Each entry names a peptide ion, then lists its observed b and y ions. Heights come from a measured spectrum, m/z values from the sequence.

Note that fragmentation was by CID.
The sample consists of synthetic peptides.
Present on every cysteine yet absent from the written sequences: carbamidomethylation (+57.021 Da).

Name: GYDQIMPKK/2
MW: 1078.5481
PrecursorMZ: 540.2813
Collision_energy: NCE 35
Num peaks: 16
221.092 17 b2
275.208 8 y2
336.119 25 b3
372.261 100 y3
430.239 49 y7^2+
464.178 10 b4
467.229 8 b8^2+
503.301 84 y4
511.771 17 y8^2+
577.262 19 b5
616.385 43 y5
708.302 31 b6
744.444 26 y6
805.355 3 b7
859.471 49 y7
933.450 5 b8

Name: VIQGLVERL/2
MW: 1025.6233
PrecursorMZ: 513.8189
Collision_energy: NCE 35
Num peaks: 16
213.160 26 b2
288.203 18 y2
315.203 1 y5^2+
341.218 32 b3
398.240 64 b4
407.743 100 y7^2+
417.246 42 y3
448.272 86 b8^2+
464.285 12 y8^2+
610.392 16 b6
629.398 14 y5
686.420 95 y6
739.435 7 b7
814.478 73 y7
895.536 5 b8
927.562 1 y8

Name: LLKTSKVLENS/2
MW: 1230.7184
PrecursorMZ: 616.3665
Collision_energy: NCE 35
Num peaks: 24
220.093 8 y2
227.175 9 b2
345.195 8 y6^2+
349.135 5 y3
355.270 14 b3
439.235 3 y8^2+
442.302 8 b8^2+
456.318 21 b4
462.219 11 y4
503.282 100 y9^2+
506.824 25 b9^2+
543.350 37 b5
559.824 46 y10^2+
561.288 11 y5
563.845 93 b10^2+
671.445 13 b6
689.383 41 y6
770.513 22 b7
776.415 39 y7
877.463 96 y8
883.598 30 b8
1005.557 33 y9
1012.640 30 b9
1118.642 1 y10